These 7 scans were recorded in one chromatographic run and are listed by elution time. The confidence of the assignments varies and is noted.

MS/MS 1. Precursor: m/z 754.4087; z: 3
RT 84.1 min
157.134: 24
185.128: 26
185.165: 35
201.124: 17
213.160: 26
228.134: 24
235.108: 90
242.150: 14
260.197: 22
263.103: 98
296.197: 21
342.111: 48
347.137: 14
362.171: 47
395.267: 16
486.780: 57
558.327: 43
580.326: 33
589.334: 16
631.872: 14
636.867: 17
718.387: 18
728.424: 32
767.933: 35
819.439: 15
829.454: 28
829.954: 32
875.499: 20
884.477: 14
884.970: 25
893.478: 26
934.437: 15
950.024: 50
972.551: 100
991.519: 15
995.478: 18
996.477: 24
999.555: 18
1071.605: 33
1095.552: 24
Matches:
  DFVLQSEEIKPSDKGDVLIK isolated at M+1	90%
Fragment annotation:
- a2, 235.108
- y2, 260.197
- b2, 263.103
- b3, 362.171
- y15++, 829.454
- y15++ M+1, 829.954
- y16-H2O++, 884.477
- y16-NH3++, 884.970
- y16++, 893.478
- y17++, 950.024
- y18++, 999.555
- y10, 1071.605

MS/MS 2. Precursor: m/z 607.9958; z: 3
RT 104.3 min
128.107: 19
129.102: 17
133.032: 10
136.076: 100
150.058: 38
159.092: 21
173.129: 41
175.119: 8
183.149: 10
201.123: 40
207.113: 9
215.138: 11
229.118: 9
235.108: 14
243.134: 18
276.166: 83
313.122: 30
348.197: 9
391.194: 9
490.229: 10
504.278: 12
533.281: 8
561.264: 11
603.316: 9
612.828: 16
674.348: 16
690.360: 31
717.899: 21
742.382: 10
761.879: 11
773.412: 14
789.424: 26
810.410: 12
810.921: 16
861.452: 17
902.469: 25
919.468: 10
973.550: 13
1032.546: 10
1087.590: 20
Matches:
  VTGEPLHNAIVWLDTR isolated at M+1	99%
Fragment annotation:
- Imm-W, 159.092
- a2, 173.129
- y1, 175.119
- b2, 201.123
- int(LD), 229.118
- y2, 276.166
- y3, 391.194
- y4, 504.278
- int(PLHNA), 533.281
- y10++, 612.828
- y5, 690.360
- y12++, 717.899
- b14++, 773.412
- y6, 789.424
- y14++, 810.921
- y15++, 861.452
- b9, 919.468
- y8, 973.550
- b10, 1032.546
- y9, 1087.590

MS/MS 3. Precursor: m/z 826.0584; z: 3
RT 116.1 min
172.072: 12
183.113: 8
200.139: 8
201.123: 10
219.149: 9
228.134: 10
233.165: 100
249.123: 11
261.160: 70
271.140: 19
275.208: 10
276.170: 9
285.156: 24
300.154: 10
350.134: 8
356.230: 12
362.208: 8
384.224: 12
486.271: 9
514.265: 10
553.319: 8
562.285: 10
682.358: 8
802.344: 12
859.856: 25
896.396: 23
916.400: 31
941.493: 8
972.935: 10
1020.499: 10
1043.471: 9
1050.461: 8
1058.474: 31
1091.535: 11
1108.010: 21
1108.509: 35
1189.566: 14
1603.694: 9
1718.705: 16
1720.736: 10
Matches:
  LFVGNLIDC[Carbamidomethyl]DEEEMKEMFKK isolated at M+1	99%
Fragment annotation:
- int(GN), 172.072
- int(NL-CO), 200.139
- int(NL), 228.134
- a2, 233.165
- b2, 261.160
- int(VGN), 271.140
- y2, 275.208
- int(FK), 276.170
- int(GNL), 285.156
- int(VGNL), 384.224
- b5-NH3, 514.265
- y4, 553.319
- y5, 682.358
- y12++, 802.344
- y13++, 859.856
- y14++, 916.400
- y7, 941.493
- y15++, 972.935
- y17++, 1058.474
- y18++, 1108.010
- y18++ M+1, 1108.509
- y12, 1603.694
- y13, 1718.705

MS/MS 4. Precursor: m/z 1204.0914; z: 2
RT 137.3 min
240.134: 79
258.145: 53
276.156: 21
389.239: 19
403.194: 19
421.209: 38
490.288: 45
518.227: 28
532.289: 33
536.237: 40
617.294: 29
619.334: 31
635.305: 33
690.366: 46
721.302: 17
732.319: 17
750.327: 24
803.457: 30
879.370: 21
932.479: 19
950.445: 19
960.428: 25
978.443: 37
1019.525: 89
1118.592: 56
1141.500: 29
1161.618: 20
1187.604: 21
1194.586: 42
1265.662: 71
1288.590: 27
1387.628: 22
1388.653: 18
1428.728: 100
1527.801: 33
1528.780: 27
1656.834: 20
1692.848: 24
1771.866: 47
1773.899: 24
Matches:
  EKYDVDEVYFVSEIAETLEK isolated at M+1	99%
Fragment annotation:
- b2-H2O, 240.134
- b2, 258.145
- y2, 276.156
- y3, 389.239
- b3-H2O, 403.194
- b3, 421.209
- y4, 490.288
- b4-H2O, 518.227
- b4, 536.237
- b5-H2O, 617.294
- y5, 619.334
- b5, 635.305
- y6, 690.366
- b6-H2O, 732.319
- b6, 750.327
- y7, 803.457
- b7, 879.370
- a8, 950.445
- b8-H2O, 960.428
- b8, 978.443
- y9, 1019.525
- y10, 1118.592
- b9, 1141.500
- prec-H2O++, 1194.586
- y11, 1265.662
- b10, 1288.590
- b11, 1387.628
- y12, 1428.728
- y13, 1527.801
- y14, 1656.834
- y15, 1771.866

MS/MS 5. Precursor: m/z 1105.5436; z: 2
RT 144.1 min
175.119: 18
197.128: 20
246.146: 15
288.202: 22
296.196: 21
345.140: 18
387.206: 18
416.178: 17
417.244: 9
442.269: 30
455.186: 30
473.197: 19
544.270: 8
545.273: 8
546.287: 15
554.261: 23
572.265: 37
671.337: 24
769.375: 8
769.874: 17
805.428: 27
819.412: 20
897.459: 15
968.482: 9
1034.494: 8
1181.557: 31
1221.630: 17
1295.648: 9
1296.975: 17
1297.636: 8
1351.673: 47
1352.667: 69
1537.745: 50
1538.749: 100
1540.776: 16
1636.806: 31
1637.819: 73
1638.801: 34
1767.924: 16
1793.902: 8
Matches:
  SADAAGVVWGLFNDMKEELR isolated at M+2	99%
Fragment annotation:
- y1, 175.119
- y2, 288.202
- b4, 345.140
- b5, 416.178
- y3, 417.244
- b6-H2O, 455.186
- b6, 473.197
- a7, 544.270
- a7 M+1, 545.273
- y4, 546.287
- b7-H2O, 554.261
- b7, 572.265
- b8, 671.337
- y12++, 769.375
- y12++ M+1, 769.874
- y6, 805.428
- y8, 1034.494
- y9, 1181.557
- y11, 1351.673
- y11 M+1, 1352.667
- y12, 1537.745
- y12 M+1, 1538.749
- y13, 1636.806
- y13 M+1, 1637.819

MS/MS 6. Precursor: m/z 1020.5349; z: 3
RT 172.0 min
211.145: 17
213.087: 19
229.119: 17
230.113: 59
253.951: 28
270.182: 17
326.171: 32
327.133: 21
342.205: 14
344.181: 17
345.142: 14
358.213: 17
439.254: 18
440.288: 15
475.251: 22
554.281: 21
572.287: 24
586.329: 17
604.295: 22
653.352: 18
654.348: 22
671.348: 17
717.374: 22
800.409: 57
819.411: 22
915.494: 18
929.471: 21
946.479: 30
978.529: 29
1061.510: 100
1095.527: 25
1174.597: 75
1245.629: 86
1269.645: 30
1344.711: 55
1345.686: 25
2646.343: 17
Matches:
  ETLLDVEFPLVESQLVAIDTQLEQAEK isolated at M+2	90%
Fragment annotation:
- int(PL), 211.145
- b2-H2O, 213.087
- int(LD), 229.119
- int(TQ), 230.113
- b3-H2O, 326.171
- int(LLD), 342.205
- b3, 344.181
- int(ESQ), 345.142
- int(FPL), 358.213
- b4-H2O, 439.254
- y4, 475.251
- b5-H2O, 554.281
- b5, 572.287
- y5, 604.295
- b6-H2O, 653.352
- int(PLVESQ), 654.348
- b6, 671.348
- y6, 717.374
- b7, 800.409
- b8-H2O, 929.471
- y8, 946.479
- y9, 1061.510
- y10, 1174.597
- y11, 1245.629
- y12, 1344.711

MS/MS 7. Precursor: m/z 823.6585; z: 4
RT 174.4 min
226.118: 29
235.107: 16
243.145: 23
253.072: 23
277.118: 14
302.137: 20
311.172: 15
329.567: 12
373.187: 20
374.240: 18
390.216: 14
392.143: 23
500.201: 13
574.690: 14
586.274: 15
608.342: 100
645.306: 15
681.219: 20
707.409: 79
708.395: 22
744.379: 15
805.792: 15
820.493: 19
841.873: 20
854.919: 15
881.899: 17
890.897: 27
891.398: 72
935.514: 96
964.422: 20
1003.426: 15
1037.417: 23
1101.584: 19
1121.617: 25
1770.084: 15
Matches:
  VSTDDLIDKLC[Carbamidomethyl]EFEDFIQSVDIVSFNKI isolated at M+2	70%
  VSTDDLIDKLC[Carbamidomethyl]EFEDFIQ[Deamidated]SVDIVSFNKI isolated at M+1	20%
Fragment annotation (best match):
- int(SF), 235.107
- int(NK), 243.145
- int(EF), 277.118
- int(SVD), 302.137
- y3, 374.240
- int(FNK), 390.216
- int(FED), 392.143
- b5-H2O, 500.201
- y5, 608.342
- y6, 707.409
- b7, 744.379
- y7, 820.493
- b15-H2O++, 881.899
- b15++, 890.897
- b15++ M+1, 891.398
- y8, 935.514
- b16++, 964.422
- y10, 1121.617

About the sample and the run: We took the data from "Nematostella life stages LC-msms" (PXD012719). Origin (species): Nematostella vectensis. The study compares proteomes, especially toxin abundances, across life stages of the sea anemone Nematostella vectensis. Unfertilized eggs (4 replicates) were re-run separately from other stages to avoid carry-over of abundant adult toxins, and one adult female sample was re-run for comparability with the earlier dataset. Protein digestion was performed with trypsin. Acquired on Q Exactive with HCD.